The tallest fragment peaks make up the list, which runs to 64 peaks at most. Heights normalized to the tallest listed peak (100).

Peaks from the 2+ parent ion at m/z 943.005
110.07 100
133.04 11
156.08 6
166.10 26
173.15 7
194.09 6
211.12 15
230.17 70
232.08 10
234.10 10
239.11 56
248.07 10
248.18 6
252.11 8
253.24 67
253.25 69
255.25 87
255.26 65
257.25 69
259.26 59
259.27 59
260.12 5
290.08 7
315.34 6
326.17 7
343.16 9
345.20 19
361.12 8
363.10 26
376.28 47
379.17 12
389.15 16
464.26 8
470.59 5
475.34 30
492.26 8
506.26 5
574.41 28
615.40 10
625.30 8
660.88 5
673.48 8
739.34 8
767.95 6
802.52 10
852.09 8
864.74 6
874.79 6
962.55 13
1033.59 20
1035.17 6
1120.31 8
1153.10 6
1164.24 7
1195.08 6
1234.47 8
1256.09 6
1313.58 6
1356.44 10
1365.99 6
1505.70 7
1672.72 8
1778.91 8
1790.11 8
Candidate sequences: {"HTGTIDNLAC[Carbamidomethyl]EVVVK[TMT6plex]": "confident, 99%"}
Modifications: carbamidomethylation on C10 and a TMT 6/10/11-plex tag on K15 | Calculated mass: 1883.9978 Da | Explained intensity: 38% | Cleavages seen: 10 of 14 | Organism: Mytilus galloprovincialis | Neutral mass: 1883.995 Da
Annotated peaks:
ion	m/z
y1	376.28
y2	475.34
y3	574.41
y4	673.48
y5	802.52
y6	962.55
y7	1033.59
b2	239.11
b6	625.30
b7	739.34
b4-H2O	379.17
b5-H2O	492.26
a2	211.12
internal TGT	260.12
internal IDN	343.16
internal AC[Carbamidomethyl]E	361.12
internal C[Carbamidomethyl]EV	389.15
imm(H)	110.07
imm(C(cam))	133.04
whole tag	230.17

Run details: The sample originates from Mytilus galloprovincialis. Conditions of this sample: material: oocytes; multiplexed conditions: seawater control, DMSO 1.5 M, ethylene glycol 1.5 M, each cryoprotectant with flash freezing or monitored slow freezing; fraction: 3. Digestion was done with trypsin. Recorded on LTQ Orbitrap Elite.